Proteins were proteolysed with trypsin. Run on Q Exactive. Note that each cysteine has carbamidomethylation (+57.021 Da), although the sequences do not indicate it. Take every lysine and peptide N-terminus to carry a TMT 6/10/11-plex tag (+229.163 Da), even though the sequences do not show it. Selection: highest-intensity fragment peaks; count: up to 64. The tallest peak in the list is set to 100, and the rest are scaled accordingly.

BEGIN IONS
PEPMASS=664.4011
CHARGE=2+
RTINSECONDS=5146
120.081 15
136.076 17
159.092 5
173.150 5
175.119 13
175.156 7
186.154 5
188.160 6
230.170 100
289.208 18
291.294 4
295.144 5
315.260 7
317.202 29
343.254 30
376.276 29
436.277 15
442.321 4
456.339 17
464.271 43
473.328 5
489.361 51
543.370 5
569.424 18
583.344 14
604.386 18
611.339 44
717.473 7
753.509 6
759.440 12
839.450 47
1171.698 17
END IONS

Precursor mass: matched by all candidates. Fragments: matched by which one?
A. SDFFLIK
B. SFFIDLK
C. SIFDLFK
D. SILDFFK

SFFIDLK, candidate B.

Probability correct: 0.99
Fragment matches:
120.08	F immonium
230.17	tag ion
289.21	a1
295.14	int. FF
317.20	b1
376.28	y1
436.28	a2
464.27	b2
489.36	y2
583.34	a3
604.39	y3
611.34	b3
717.47	y4
839.45	b5